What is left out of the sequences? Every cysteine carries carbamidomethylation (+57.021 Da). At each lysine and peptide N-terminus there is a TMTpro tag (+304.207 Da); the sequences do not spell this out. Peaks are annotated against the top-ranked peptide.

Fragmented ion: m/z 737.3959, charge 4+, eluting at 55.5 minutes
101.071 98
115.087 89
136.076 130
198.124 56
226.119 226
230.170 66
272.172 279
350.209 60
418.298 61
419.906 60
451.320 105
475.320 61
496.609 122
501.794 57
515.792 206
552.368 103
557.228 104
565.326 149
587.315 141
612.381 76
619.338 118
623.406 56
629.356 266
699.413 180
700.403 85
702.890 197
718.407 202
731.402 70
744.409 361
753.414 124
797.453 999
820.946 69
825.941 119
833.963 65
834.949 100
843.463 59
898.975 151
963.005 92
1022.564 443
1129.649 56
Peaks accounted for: 101.071 (imm. Q), 136.076 (imm. Y), 198.124 (internal QP-CO), 226.119 (internal QP), 272.172 (y2), 350.209 (b4++), 418.298 (b1), 419.906 (b9+++), 475.320 (b2), 515.792 (b7++), 565.326 (b8++), 587.315 (y5), 612.381 (b3), 629.356 (b9++), 699.413 (b4), 700.403 (y6), 702.890 (b10++), 744.409 (b11-H2O++), 753.414 (b11++), 797.453 (y7), 825.941 (b12-H2O++), 834.949 (b12++), 898.975 (b13++), 963.005 (b14++), 1022.564 (y9), 1129.649 (b8)
Peptide: LGHSPPHVQFTYQQPQPLSVEPR
How sure: near certain, 99%
Modifications: only the fixed ones
Matched intensity: 79%
Bonds covered: 16 of 22
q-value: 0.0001
From protein: Plexin-B2 (Plxnb2, B2RXS4)
Residues: 884-906
Neutral mass: 2945.554 Da

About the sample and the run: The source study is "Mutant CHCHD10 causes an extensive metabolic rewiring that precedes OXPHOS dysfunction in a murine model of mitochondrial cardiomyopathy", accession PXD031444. Taxonomy: Mus musculus. Sample conditions: material: heart. The peptides come from proteins digested with trypsin. Instrument: Orbitrap Fusion Lumos (fragmentation by HCD).